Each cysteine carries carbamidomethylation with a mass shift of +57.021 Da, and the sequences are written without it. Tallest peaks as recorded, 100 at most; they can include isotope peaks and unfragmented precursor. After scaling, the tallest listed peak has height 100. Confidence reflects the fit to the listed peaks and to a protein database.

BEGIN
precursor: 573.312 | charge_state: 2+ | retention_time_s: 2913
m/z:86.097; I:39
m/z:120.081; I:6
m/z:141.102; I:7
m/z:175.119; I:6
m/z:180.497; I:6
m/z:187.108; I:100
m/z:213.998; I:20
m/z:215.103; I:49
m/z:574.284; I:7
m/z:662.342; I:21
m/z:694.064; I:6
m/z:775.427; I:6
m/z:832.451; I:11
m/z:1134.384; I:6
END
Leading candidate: DVVGLAQTGTGK
Match confidence: fairly confident, 90%
Modified residues: none
Molecular formula: C48H84N14O18
Monoisotopic mass: 1144.6088 Da
Explained intensity: 78%
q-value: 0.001
From protein: ATP-dependent RNA helicase DeaD (deaD, A0A4Y3QRU7)
Location: 58-69
Peak labels:
ion	m/z
imm. L/I	86.097
a2	187.108
b2	215.103
y7	662.342
y8	775.427
y9	832.451

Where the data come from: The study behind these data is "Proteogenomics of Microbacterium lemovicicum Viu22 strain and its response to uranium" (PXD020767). Species sampled: Microbacterium sp. LEw-1055. For digestion, trypsin was used. The measurements were made on Q Exactive HF.